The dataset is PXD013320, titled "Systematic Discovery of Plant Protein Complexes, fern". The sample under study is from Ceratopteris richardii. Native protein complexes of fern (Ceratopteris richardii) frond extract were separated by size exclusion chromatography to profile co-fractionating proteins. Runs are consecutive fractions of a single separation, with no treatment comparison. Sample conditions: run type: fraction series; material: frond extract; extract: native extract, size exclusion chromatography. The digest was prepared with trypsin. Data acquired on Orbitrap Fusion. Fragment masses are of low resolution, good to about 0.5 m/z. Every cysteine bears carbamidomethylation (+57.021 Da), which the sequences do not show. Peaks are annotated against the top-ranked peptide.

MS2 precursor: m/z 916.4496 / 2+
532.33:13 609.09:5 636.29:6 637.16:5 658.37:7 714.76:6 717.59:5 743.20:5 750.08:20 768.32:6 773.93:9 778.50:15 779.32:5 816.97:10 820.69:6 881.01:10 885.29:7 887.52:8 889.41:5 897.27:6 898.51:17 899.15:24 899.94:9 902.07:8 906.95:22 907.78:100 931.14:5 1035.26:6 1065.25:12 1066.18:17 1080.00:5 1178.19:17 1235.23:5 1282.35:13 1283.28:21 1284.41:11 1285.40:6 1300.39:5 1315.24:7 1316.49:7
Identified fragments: y11 2+ at 714.76 | b6-NH3 at 750.08 | y6 at 773.93 | y7 at 902.07 | precursor-H2O 2+ at 906.95 | y8 at 1065.25 | y9 at 1178.19 | b10-H2O at 1282.35 | b10-NH3 at 1283.28 | b10-NH3 isotope at 1284.41 | b10 at 1300.39 | y10 at 1315.24
Interpretation: QQFLHIYQNQPCQK (0.99)
Mods: only the fixed ones | Chemical formula: C81H122N24O23S | Precursor mass error: +0.6 ppm | Explained intensity: 32% | Bonds covered: 7 of 13 | Precursor neutral mass: 1830.885 Da | Residues whose order the peaks leave open: Q1-F3, N9-Q10, P11-K14